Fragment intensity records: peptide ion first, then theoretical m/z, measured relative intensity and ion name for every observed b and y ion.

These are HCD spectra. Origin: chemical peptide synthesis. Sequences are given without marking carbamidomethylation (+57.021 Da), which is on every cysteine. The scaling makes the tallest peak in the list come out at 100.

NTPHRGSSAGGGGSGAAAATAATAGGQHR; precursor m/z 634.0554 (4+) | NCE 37
mz = 175.119 i = 22 ann = y1
mz = 216.098 i = 22 ann = b2
mz = 277.643 i = 4 ann = y5 2+
mz = 312.178 i = 9 ann = y2
mz = 313.162 i = 11 ann = y6 2+
mz = 363.686 i = 7 ann = y7 2+
mz = 399.204 i = 6 ann = y8 2+
mz = 434.723 i = 1 ann = y9 2+
mz = 440.236 i = 1 ann = y3
mz = 450.210 i = 2 ann = b4
mz = 451.208 i = 7 ann = b16 3+
mz = 454.720 i = 1 ann = b9 2+
mz = 474.887 i = 7 ann = b17 3+
mz = 483.231 i = 2 ann = b10 2+
mz = 497.258 i = 14 ann = y4
mz = 540.253 i = 2 ann = b12 2+
mz = 554.279 i = 82 ann = y5
mz = 568.763 i = 50 ann = b13 2+
mz = 595.286 i = 6 ann = y22 3+
mz = 603.286 i = 10 ann = b22 3+
mz = 606.311 i = 2 ann = b5
mz = 612.279 i = 9 ann = b14 2+
mz = 625.316 i = 70 ann = y6
mz = 640.790 i = 64 ann = b15 2+
mz = 663.332 i = 2 ann = b6
mz = 676.309 i = 100 ann = b16 2+
mz = 711.827 i = 76 ann = b17 2+
mz = 726.364 i = 91 ann = y7
mz = 747.346 i = 43 ann = b18 2+
mz = 750.364 i = 6 ann = b7
mz = 782.864 i = 11 ann = b19 2+
mz = 797.401 i = 81 ann = y8
mz = 833.388 i = 2 ann = b20 2+
mz = 837.396 i = 2 ann = b8
mz = 868.438 i = 47 ann = y9
mz = 908.433 i = 6 ann = b9
mz = 969.486 i = 37 ann = y10
mz = 1040.523 i = 19 ann = y11
mz = 1079.498 i = 2 ann = b12
mz = 1111.560 i = 12 ann = y12
mz = 1136.519 i = 7 ann = b13
mz = 1182.597 i = 2 ann = y13
mz = 1280.573 i = 2 ann = b15

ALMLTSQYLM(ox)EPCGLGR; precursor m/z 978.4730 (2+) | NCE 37
mz = 175.119 i = 19 ann = y1
mz = 185.128 i = 65 ann = b2
mz = 232.140 i = 21 ann = y2
mz = 316.169 i = 37 ann = b3
mz = 345.224 i = 4 ann = y3
mz = 402.246 i = 12 ann = y4
mz = 429.253 i = 6 ann = b4
mz = 530.301 i = 3 ann = b5
mz = 562.277 i = 4 ann = y5
mz = 659.329 i = 100 ann = y6
mz = 788.372 i = 23 ann = y7
mz = 935.407 i = 13 ann = y8
mz = 1048.491 i = 16 ann = y9
mz = 1211.555 i = 10 ann = y10
mz = 1527.693 i = 4 ann = y13

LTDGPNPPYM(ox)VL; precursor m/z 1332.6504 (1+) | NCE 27
mz = 598.283 i = 3 ann = b6
mz = 638.322 i = 2 ann = y5
mz = 695.336 i = 3 ann = b7
mz = 735.375 i = 100 ann = y6
mz = 792.389 i = 1 ann = b8
mz = 849.417 i = 1 ann = y7
mz = 946.470 i = 4 ann = y8
mz = 955.452 i = 4 ann = b9
mz = 1003.492 i = 5 ann = y9
mz = 1102.487 i = 6 ann = b10
mz = 1118.519 i = 1 ann = y10
mz = 1201.556 i = 6 ann = b11

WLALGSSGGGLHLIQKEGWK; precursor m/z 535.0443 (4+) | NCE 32
mz = 147.113 i = 15 ann = y1
mz = 300.171 i = 28 ann = b2
mz = 333.192 i = 4 ann = y2
mz = 371.208 i = 18 ann = b3
mz = 390.214 i = 12 ann = y3
mz = 436.919 i = 1 ann = y11 3+
mz = 455.926 i = 5 ann = y12 3+
mz = 474.933 i = 9 ann = y13 3+
mz = 484.292 i = 1 ann = b4
mz = 503.944 i = 9 ann = y14 3+
mz = 519.256 i = 9 ann = y4
mz = 541.313 i = 1 ann = b5
mz = 569.822 i = 17 ann = y9 2+
mz = 613.336 i = 1 ann = y18 3+
mz = 626.364 i = 2 ann = y10 2+
mz = 647.351 i = 11 ann = y5
mz = 654.875 i = 9 ann = y11 2+
mz = 683.385 i = 27 ann = y12 2+
mz = 711.896 i = 58 ann = y13 2+
mz = 745.909 i = 8 ann = b15 2+
mz = 755.412 i = 41 ann = y14 2+
mz = 772.399 i = 6 ann = b8
mz = 775.410 i = 13 ann = y6
mz = 798.928 i = 18 ann = y15 2+
mz = 827.439 i = 100 ann = y16 2+
mz = 883.981 i = 11 ann = y17 2+
mz = 888.494 i = 15 ann = y7
mz = 919.500 i = 4 ann = y18 2+
mz = 1001.578 i = 10 ann = y8
mz = 1138.637 i = 5 ann = y9

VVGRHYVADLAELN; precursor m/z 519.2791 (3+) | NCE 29
mz = 133.061 i = 74 ann = y1
mz = 246.145 i = 16 ann = y2
mz = 356.698 i = 3 ann = b6 2+
mz = 406.232 i = 7 ann = b7 2+
mz = 441.751 i = 6 ann = b8 2+
mz = 499.264 i = 100 ann = b9 2+
mz = 549.326 i = 3 ann = b5
mz = 555.806 i = 65 ann = b10 2+
mz = 591.325 i = 55 ann = b11 2+
mz = 655.846 i = 50 ann = b12 2+
mz = 712.389 i = 8 ann = b6
mz = 811.457 i = 7 ann = b7
mz = 882.494 i = 3 ann = b8
mz = 997.521 i = 15 ann = b9
mz = 1110.605 i = 5 ann = b10
mz = 1310.685 i = 7 ann = b12

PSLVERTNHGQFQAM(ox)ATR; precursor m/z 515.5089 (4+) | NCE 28
mz = 175.119 i = 7 ann = y1
mz = 185.092 i = 16 ann = b2
mz = 247.623 i = 8 ann = y4 2+
mz = 276.167 i = 9 ann = y2
mz = 283.142 i = 13 ann = y5 2+
mz = 298.176 i = 4 ann = b3
mz = 345.517 i = 3 ann = b9 3+
mz = 347.204 i = 40 ann = y3
mz = 364.525 i = 7 ann = b10 3+
mz = 397.245 i = 1 ann = b4
mz = 407.211 i = 49 ann = b11 3+
mz = 420.705 i = 8 ann = y7 2+
mz = 449.243 i = 4 ann = b8 2+
mz = 456.234 i = 20 ann = b12 3+
mz = 494.239 i = 55 ann = y4
mz = 498.920 i = 59 ann = b13 3+
mz = 511.916 i = 3 ann = y13 3+
mz = 513.245 i = 3 ann = y9 2+
mz = 517.773 i = 15 ann = b9 2+
mz = 522.599 i = 12 ann = b14 3+
mz = 526.287 i = 1 ann = b5
mz = 546.283 i = 29 ann = b10 2+
mz = 554.930 i = 3 ann = y14 3+
mz = 565.276 i = 100 ann = y5
mz = 571.611 i = 3 ann = b15 3+
mz = 581.775 i = 3 ann = y10 2+
mz = 587.953 i = 8 ann = y15 3+
mz = 610.313 i = 83 ann = b11 2+
mz = 625.648 i = 23 ann = y16 3+
mz = 628.972 i = 1 ann = b17 3+
mz = 654.659 i = 57 ann = y17 3+
mz = 683.847 i = 53 ann = b12 2+
mz = 693.335 i = 32 ann = y6
mz = 747.876 i = 27 ann = b13 2+
mz = 783.395 i = 16 ann = b14 2+
mz = 831.892 i = 3 ann = y14 2+
mz = 840.403 i = 16 ann = y7
mz = 856.912 i = 1 ann = b15 2+
mz = 881.426 i = 4 ann = y15 2+
mz = 897.479 i = 7 ann = b8
mz = 1025.483 i = 3 ann = y9
mz = 1034.538 i = 3 ann = b9
mz = 1091.559 i = 3 ann = b10

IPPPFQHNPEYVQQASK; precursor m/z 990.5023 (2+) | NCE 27
mz = 211.144 i = 26 ann = b2
mz = 234.145 i = 6 ann = y2
mz = 305.182 i = 9 ann = y3
mz = 308.197 i = 3 ann = b3
mz = 433.241 i = 9 ann = y4
mz = 561.299 i = 9 ann = y5
mz = 660.367 i = 3 ann = y6
mz = 680.377 i = 3 ann = b6
mz = 823.431 i = 3 ann = y7
mz = 836.908 i = 6 ann = y14 2+
mz = 838.415 i = 6 ann = b14 2+
mz = 873.934 i = 6 ann = b15 2+
mz = 885.434 i = 82 ann = y15 2+
mz = 931.478 i = 9 ann = b8
mz = 933.960 i = 100 ann = y16 2+
mz = 1049.526 i = 12 ann = y9
mz = 1163.569 i = 6 ann = y10
mz = 1300.628 i = 6 ann = y11
mz = 1419.706 i = 6 ann = b12
mz = 1547.764 i = 3 ann = b13
mz = 1672.808 i = 6 ann = y14
mz = 1769.861 i = 26 ann = y15

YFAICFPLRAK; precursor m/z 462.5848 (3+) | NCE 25
mz = 147.113 i = 1 ann = y1
mz = 292.698 i = 5 ann = y5 2+
mz = 311.139 i = 15 ann = b2
mz = 366.232 i = 1 ann = y6 2+
mz = 374.251 i = 2 ann = y3
mz = 382.176 i = 5 ann = b3
mz = 446.247 i = 27 ann = y7 2+
mz = 487.335 i = 2 ann = y4
mz = 495.260 i = 2 ann = b4
mz = 502.789 i = 19 ann = y8 2+
mz = 538.308 i = 100 ann = y9 2+
mz = 584.388 i = 36 ann = y5
mz = 611.842 i = 45 ann = y10 2+
mz = 655.291 i = 2 ann = b5
mz = 731.456 i = 13 ann = y6
mz = 891.487 i = 12 ann = y7
mz = 1004.571 i = 1 ann = y8

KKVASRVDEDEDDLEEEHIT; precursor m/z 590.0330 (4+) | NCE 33
mz = 120.066 i = 17 ann = y1
mz = 129.102 i = 38 ann = b2 2+
mz = 233.150 i = 4 ann = y2
mz = 257.197 i = 10 ann = b2
mz = 356.266 i = 5 ann = b3
mz = 370.208 i = 16 ann = y3
mz = 376.872 i = 2 ann = b10 3+
mz = 419.886 i = 3 ann = b11 3+
mz = 427.303 i = 1 ann = b4
mz = 435.714 i = 3 ann = y7 2+
mz = 442.769 i = 6 ann = b8 2+
mz = 458.228 i = 4 ann = b12 3+
mz = 496.571 i = 2 ann = b13 3+
mz = 499.251 i = 11 ann = y4
mz = 507.291 i = 6 ann = b9 2+
mz = 564.804 i = 27 ann = b10 2+
mz = 628.294 i = 22 ann = y5
mz = 629.325 i = 24 ann = b11 2+
mz = 686.839 i = 21 ann = b12 2+
mz = 744.352 i = 100 ann = b13 2+
mz = 757.336 i = 23 ann = y6
mz = 800.894 i = 16 ann = b14 2+
mz = 865.416 i = 3 ann = b15 2+
mz = 870.420 i = 2 ann = y7
mz = 884.531 i = 1 ann = b8
mz = 994.458 i = 2 ann = b17 2+

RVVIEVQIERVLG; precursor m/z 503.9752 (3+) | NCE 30
mz = 189.123 i = 5 ann = y2
mz = 256.177 i = 1 ann = b2
mz = 299.190 i = 6 ann = b5 2+
mz = 343.713 i = 3 ann = y6 2+
mz = 348.724 i = 5 ann = b6 2+
mz = 355.245 i = 15 ann = b3
mz = 407.743 i = 1 ann = y7 2+
mz = 444.293 i = 7 ann = y4
mz = 468.329 i = 25 ann = b4
mz = 573.336 i = 36 ann = y5
mz = 597.372 i = 100 ann = b5
mz = 611.867 i = 27 ann = b10 2+
mz = 661.401 i = 20 ann = b11 2+
mz = 686.420 i = 58 ann = y6
mz = 696.440 i = 30 ann = b6
mz = 717.943 i = 3 ann = b12 2+
mz = 814.478 i = 26 ann = y7
mz = 824.499 i = 16 ann = b7
mz = 913.547 i = 3 ann = y8